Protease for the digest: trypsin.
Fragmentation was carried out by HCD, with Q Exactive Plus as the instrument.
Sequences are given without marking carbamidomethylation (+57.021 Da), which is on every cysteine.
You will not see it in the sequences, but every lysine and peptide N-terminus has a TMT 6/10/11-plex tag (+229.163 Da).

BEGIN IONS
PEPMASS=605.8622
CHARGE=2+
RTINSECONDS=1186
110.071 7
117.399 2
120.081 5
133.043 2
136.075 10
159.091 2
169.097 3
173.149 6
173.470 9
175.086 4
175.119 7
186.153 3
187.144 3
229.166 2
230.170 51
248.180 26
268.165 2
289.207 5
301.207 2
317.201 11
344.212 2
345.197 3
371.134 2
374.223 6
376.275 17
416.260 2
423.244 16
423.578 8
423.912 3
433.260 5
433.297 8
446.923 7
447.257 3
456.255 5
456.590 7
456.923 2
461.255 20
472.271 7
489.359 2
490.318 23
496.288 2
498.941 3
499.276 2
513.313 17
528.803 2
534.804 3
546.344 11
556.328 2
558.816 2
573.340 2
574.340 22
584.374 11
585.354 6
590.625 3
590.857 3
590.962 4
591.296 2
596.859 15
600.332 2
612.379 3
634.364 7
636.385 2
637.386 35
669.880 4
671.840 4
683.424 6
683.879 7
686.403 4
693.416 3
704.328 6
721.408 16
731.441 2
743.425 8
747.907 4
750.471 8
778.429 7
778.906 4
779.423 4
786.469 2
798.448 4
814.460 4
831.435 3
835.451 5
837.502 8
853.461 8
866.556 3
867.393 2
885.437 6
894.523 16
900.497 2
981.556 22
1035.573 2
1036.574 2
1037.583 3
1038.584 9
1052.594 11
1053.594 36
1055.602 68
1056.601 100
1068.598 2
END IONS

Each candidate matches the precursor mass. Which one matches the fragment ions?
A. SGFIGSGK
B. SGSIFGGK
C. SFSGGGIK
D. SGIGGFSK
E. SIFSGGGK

Best fit: B

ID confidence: very high, 99%
Fragment assignments: 376.275 = y1 +K; 433.297 = y2 +G; 490.318 = y3 +G; 637.386 = y4 +F; 750.471 = y5 +I; 837.502 = y6 +S; 894.523 = y7 +G; 317.201 = b1 +S; 374.223 = b2 +G; 461.255 = b3 +S; 574.340 = b4 +I; 721.408 = b5 +F; 778.429 = b6 +G; 835.451 = b7 +G; 556.328 = b4-H2O; 289.207 = a1; 433.260 = a3; 546.344 = a4; 693.416 = a5; 596.859 = parent-H2O²⁺; 120.081 = immonium F; 230.170 = tag ion